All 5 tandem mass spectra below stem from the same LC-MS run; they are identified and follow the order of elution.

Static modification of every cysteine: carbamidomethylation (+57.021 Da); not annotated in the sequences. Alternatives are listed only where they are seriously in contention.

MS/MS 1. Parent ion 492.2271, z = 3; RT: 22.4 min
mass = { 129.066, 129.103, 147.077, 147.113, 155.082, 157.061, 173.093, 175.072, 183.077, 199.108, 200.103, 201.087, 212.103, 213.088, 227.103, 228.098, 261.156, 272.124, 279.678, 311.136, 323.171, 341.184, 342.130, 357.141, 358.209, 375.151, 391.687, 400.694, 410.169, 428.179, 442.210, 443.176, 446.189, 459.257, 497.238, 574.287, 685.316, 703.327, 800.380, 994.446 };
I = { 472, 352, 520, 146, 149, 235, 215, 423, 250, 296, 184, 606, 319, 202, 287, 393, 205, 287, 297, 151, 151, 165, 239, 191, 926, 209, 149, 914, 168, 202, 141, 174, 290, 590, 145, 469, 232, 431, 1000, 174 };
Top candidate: SSAEAQTPEDTPNK (very strong)
Peaks accounted for:
147.113: y1+
261.156: y2+
358.209: y3+
459.257: y4+
574.287: y5+
703.327: y6+
800.380: y7+
400.694: y7++
175.072: b2+
375.151: b4+
446.189: b5+
129.103: y1-H2O+
341.184: y3-NH3+
685.316: y6-H2O+
391.687: y7-H2O++
442.210: y8-H2O++
157.061: b2-H2O+
228.098: b3-H2O+
357.141: b4-H2O+
428.179: b5-H2O+
147.077: a2+
173.093: int(AE-CO)
183.077: int(AE-H2O)
199.108: int(TP)
200.103: int(AQ)
201.087: int(AE)
212.103: int(PN)
227.103: int(PE)
272.124: int(AEA)
342.130: int(PED)
443.176: int(TPED)

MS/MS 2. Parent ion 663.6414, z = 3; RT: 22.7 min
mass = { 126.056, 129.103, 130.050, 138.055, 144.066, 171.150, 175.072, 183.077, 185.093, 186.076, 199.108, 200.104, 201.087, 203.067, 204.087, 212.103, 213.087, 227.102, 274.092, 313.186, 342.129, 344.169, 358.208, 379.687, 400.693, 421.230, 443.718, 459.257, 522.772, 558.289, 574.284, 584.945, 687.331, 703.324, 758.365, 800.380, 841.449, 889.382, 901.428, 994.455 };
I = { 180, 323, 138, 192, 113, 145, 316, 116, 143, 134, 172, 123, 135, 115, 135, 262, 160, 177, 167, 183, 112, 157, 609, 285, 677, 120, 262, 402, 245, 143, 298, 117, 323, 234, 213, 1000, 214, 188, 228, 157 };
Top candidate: DSPSKSSAEAQTPEDTPNK (strong)
Peaks accounted for:
358.208: y3+
459.257: y4+
574.284: y5+
703.324: y6+
800.380: y7+
400.693: y7++
901.428: y8+
203.067: b2+
889.382: b9+
129.103: y1-H2O+
175.072: a2+
183.077: int(AE-H2O)
185.093: int(SP)
199.108: int(TP)
200.104: int(AQ)
201.087: int(AE)
212.103: int(PN)
227.102: int(PE)
313.186: int(PSK)
342.129: int(PED)
558.289: int(PSKSSA)

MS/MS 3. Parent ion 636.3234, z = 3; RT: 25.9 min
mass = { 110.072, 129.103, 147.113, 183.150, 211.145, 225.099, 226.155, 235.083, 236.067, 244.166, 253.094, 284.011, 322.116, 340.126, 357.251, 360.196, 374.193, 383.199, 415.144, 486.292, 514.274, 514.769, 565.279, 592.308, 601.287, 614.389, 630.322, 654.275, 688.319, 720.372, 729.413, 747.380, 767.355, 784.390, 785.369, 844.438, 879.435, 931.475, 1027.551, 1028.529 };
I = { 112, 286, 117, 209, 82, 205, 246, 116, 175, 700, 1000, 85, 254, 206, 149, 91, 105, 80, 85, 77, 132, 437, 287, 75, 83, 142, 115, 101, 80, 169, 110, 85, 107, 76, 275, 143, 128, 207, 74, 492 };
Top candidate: DHSKPISNPSDN[Deamidated]KELPK (very strong)
Peaks accounted for:
147.113: y1+
244.166: y2+
357.251: y3+
486.292: y4+
614.389: y5+
729.413: y6+
844.438: y7+
931.475: y8+
1028.529: y9+
514.769: y9++
720.372: y13++
253.094: b2+
340.126: b3+
565.279: b5+
383.199: b7++
879.435: b8+
129.103: y1-H2O+
226.155: y2-H2O+
235.083: b2-H2O+
322.116: b3-H2O+
747.380: b7-H2O+
374.193: b7-H2O++
225.099: a2+
630.322: p-H2O+++
183.150: int(PI-CO)
211.145: int(PI)
415.144: int(PSDN[Deamidated])
110.072: H immonium

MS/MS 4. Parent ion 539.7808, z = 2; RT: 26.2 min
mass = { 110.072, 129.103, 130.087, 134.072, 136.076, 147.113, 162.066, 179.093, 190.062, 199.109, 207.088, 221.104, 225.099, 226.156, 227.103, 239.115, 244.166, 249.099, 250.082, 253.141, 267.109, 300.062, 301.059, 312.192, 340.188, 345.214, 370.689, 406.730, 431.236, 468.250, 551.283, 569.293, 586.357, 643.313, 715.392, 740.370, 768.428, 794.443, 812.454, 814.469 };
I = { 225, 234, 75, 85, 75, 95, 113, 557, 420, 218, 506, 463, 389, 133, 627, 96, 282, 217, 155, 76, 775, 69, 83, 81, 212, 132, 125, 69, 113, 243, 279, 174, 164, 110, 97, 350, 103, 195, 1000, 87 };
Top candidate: [Acetyl]-SHPELQTPK (very strong)
Peaks accounted for:
147.113: y1+
244.166: y2+
345.214: y3+
586.357: y5+
812.454: y7+
406.730: y7++
267.109: b2+
129.103: y1-H2O+
130.087: y1-NH3+
226.156: y2-H2O+
794.443: y7-H2O+
249.099: b2-H2O+
239.115: a2+
340.188: int(PEL)
569.293: int(PELQT)
110.072: H immonium

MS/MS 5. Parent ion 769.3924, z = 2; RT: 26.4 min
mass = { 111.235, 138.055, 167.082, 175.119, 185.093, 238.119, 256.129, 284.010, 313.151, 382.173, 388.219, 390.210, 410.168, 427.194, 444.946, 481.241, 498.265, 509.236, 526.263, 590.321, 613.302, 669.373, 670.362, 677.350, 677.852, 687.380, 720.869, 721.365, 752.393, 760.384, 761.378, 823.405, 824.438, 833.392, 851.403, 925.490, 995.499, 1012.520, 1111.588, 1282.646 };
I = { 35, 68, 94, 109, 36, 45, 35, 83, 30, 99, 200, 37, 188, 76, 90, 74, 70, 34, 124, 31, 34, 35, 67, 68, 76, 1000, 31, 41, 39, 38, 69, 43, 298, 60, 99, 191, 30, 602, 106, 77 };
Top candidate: PSAGNVSTHPSLSQR (very strong)
Peaks accounted for:
175.119: y1+
390.210: y3+
590.321: y5+
687.380: y6+
824.438: y7+
925.490: y8+
1012.520: y9+
1111.588: y10+
1282.646: y12+
677.350: y13++
720.869: y14++
185.093: b2+
256.129: b3+
313.151: b4+
427.194: b5+
526.263: b6+
851.403: b9+
669.373: y6-H2O+
995.499: y9-NH3+
167.082: b2-H2O+
238.119: b3-H2O+
410.168: b5-NH3+
509.236: b6-NH3+
833.392: b9-H2O+
498.265: a6+
823.405: a9+
760.384: p-H2O++
677.852: y13++ isotope
721.365: y14++ isotope

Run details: Origin (species): Homo sapiens. The digesting enzyme was trypsin. Ions fragmented via HCD.